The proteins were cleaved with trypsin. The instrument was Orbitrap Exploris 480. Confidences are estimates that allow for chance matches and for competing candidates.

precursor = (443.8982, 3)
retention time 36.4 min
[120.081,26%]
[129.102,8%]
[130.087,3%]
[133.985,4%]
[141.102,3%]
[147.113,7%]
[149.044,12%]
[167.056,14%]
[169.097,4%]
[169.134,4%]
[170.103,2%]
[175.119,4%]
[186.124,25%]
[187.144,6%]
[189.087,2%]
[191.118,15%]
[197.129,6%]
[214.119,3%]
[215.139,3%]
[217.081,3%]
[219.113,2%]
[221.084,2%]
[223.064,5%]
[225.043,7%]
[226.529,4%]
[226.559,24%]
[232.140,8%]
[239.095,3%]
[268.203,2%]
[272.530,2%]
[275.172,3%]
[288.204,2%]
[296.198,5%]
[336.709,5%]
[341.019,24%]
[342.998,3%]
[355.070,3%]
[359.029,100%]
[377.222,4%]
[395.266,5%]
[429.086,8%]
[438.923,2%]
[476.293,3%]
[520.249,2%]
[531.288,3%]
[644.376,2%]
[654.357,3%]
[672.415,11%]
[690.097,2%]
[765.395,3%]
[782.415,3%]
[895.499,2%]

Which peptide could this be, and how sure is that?
  AFDTLQEHIGAK (confidence 0.99)

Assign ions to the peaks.
mz,ion
120.08,imm. F
129.10,y1-H2O
130.09,y1-NH3
147.11,y1
191.12,a2
219.11,b2
275.17,y3
654.36,y6
765.40,y7-NH3
782.42,y7
895.50,y8

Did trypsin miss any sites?
Zero missed sites.

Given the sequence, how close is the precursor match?
The theoretical m/z is 443.8981, which gives an error of +0.2 ppm.